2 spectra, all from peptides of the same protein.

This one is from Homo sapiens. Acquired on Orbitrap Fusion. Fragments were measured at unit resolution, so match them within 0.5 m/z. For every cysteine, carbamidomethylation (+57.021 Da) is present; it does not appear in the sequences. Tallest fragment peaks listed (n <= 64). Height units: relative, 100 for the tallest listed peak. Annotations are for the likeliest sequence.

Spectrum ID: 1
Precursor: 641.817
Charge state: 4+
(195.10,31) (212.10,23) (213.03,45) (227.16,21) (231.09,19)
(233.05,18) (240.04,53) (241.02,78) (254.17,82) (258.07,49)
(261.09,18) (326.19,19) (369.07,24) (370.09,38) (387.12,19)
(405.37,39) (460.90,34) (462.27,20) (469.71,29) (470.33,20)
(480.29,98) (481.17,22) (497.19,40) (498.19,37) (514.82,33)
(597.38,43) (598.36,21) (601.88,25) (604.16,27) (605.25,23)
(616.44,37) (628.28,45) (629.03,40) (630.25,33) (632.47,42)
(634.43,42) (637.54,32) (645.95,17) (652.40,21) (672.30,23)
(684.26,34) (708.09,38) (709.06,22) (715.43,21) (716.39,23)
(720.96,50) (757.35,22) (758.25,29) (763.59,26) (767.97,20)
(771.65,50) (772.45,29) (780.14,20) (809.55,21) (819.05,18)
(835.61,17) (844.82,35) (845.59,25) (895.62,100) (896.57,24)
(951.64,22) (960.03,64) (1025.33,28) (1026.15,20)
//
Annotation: 254.17 = y2 +VK[Label:13C(6)15N(2)], 480.29 = y4 +PE, 616.44 = y5 +K[Label:13C(6)15N(2)], 809.55 = y7 +GK[Label:13C(6)15N(2)], 405.37 = y7 2+, 652.40 = y11 2+, 716.39 = y12 2+ +Q, 844.82 = y14 2+ +EQ, 895.62 = y15 2+ +T, 597.38 = y15 3+, 960.03 = y16 2+ +E, 684.26 = y17 3+ +M, 258.07 = b2 +QE, 387.12 = b3 +E, 462.27 = y4-H2O, 240.04 = b2-H2O, 369.07 = b3-H2O, 370.09 = b3-NH3, 497.19 = b4-H2O, 757.35 = b6-H2O, 758.25 = b6-NH3, 637.54 = precursor-H2O 4+, 481.17 = y4 iso1
Sequences that fit:
1. QEEQMETEQQNK[Label:13C(6)15N(2)]DEGK[Label:13C(6)15N(2)]K[Label:13C(6)15N(2)]PEVK[Label:13C(6)15N(2)] (99%)

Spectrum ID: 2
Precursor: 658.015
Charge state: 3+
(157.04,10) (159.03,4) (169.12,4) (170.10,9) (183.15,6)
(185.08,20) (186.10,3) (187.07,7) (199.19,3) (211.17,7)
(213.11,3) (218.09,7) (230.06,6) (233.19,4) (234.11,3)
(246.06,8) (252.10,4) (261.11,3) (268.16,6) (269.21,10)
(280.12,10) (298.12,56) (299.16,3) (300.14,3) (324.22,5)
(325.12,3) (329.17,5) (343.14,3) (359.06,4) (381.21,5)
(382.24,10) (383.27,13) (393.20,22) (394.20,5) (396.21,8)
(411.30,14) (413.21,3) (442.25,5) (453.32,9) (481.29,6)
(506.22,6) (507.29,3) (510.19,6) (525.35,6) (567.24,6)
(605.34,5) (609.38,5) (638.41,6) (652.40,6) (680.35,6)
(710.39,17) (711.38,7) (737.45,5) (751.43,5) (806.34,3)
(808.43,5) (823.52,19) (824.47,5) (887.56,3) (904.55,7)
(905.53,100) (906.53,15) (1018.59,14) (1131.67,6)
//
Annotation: 269.21 = y2 +NK[Label:13C(6)15N(2)], 382.24 = y3 +L, 481.29 = y4 +V, 609.38 = y5 +Q, 710.39 = y6 +T, 823.52 = y7 +I, 246.06 = b2 +NM, 393.20 = b3 +F, 506.22 = b4 +L, 605.34 = b5 +V, 252.10 = y2-NH3, 904.55 = y8-H2O, 905.53 = y8-NH3, 218.09 = a2, 394.20 = b3 iso1, 711.38 = y6 iso1, 824.47 = y7 iso1, 906.53 = y8-NH3 iso1
Sequences that fit:
1. NMFLVGEGDSVITQVLNK[Label:13C(6)15N(2)] (99%)

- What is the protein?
  PC4 and SFRS1-interacting protein (PSIP1, O75475).

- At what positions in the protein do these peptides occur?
  QEEQMETEQQNKDEGKKPEVK (318-338), NMFLVGEGDSVITQVLNK (425-442).

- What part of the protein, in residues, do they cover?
  Covered: 39 of 530 residues = 7%.